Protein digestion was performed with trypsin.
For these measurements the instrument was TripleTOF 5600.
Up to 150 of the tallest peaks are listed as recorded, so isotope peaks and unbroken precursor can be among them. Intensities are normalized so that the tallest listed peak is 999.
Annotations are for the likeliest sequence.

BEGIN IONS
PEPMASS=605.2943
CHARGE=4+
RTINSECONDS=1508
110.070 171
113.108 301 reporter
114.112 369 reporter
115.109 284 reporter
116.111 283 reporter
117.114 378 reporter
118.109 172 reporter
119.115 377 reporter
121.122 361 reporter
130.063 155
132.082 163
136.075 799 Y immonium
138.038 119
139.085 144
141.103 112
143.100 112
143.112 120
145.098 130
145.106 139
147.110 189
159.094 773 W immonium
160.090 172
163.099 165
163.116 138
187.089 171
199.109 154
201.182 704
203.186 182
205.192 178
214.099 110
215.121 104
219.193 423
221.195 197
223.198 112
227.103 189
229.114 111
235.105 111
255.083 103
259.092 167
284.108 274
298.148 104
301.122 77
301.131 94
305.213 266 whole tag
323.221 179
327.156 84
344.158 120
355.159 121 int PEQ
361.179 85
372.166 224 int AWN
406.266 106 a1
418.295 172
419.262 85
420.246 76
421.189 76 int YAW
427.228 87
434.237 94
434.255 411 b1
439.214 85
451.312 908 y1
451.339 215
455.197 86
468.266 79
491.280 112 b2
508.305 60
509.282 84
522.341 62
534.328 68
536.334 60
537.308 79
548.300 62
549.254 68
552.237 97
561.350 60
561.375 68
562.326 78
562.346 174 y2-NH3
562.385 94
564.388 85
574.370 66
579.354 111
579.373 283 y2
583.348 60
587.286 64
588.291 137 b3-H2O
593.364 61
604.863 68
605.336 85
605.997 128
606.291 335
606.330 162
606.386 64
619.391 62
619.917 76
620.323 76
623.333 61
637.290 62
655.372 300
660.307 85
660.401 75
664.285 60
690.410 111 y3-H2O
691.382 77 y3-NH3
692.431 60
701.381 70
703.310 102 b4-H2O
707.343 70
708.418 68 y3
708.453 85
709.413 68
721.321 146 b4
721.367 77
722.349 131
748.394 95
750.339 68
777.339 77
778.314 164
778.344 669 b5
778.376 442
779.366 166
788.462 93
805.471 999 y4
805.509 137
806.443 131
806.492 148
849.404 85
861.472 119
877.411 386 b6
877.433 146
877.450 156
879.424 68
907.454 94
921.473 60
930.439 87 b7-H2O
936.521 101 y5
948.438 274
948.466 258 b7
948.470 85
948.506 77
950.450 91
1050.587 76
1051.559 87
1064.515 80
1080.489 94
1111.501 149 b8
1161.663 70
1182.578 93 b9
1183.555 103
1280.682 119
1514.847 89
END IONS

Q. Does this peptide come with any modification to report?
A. Yes. To report: an iTRAQ 8-plex tag on the N-terminus, deamidation on N4 and an iTRAQ 8-plex tag on K16.

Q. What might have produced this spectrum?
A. [+304.2054]-EGDN[+0.9840]GVAYAWNMPEQK[+304.2054]
Reliability: 98%